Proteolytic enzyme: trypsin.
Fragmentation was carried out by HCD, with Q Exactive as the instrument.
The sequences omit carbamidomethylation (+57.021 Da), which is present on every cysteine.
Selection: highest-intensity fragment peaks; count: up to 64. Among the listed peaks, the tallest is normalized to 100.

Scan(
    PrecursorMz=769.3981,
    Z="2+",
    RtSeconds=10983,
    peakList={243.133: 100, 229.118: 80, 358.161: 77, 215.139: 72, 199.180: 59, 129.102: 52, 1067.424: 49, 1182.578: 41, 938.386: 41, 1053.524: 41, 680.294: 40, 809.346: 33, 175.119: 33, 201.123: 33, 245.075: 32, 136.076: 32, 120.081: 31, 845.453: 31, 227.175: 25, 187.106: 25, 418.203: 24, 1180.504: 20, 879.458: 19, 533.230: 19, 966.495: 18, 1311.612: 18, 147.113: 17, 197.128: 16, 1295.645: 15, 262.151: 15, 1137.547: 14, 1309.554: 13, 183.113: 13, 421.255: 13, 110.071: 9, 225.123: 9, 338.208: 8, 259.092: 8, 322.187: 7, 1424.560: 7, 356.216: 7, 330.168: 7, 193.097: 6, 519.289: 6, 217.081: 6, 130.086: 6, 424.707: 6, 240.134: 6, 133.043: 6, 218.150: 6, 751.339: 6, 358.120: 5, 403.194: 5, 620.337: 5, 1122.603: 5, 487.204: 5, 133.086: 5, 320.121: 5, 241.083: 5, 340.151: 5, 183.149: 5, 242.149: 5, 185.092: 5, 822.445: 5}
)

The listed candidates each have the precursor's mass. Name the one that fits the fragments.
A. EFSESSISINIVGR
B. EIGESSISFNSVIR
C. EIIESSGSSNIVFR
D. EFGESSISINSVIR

EIIESSGSSNIVFR, choice C. The b and y ions that match come to 1 for A, 4 for B, 11 for C and 1 for D.

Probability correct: 99%
Interpreted peaks:
- imm(F), 120.081
- y1+, 175.119
- a2+, 215.139
- b2-H2O+, 225.123
- b2+, 243.133
- y2+, 322.187
- int(IES), 330.168
- b3-H2O+, 338.208
- b3+, 356.216
- y3+, 421.255
- y7+, 822.445
- y8+, 879.458
- y9+, 966.495
- y10+, 1053.524
- y11+, 1182.578
- y12+, 1295.645